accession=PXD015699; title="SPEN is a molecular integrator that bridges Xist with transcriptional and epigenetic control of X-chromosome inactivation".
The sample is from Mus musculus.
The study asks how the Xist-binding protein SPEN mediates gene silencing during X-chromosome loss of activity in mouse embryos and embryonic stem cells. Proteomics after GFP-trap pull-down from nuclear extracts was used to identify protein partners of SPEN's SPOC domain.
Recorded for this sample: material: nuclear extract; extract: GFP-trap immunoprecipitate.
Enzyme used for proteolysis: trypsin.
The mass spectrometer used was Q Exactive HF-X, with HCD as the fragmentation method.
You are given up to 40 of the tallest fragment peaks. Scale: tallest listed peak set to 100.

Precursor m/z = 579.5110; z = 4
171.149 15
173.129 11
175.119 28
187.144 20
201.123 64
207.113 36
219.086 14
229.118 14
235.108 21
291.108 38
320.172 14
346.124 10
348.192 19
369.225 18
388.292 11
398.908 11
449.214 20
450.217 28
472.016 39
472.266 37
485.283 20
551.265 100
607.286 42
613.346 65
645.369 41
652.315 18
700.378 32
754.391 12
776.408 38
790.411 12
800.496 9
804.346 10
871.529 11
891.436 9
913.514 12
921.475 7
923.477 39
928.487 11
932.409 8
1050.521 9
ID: KGWSESEQSEEFGGGIATMER (prob. 90%)
PTMs: none
Theoretical neutral mass: 2314.0172 Da
Matched intensity: 10%
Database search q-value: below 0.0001
Protein's organism: Mus musculus
Order taken from the database: K1-E7, S9-F12, G13-I16, A17-E20
Fragment ions:
607.286	y5
175.119	y1
804.346	b7
891.436	y9
932.409	b8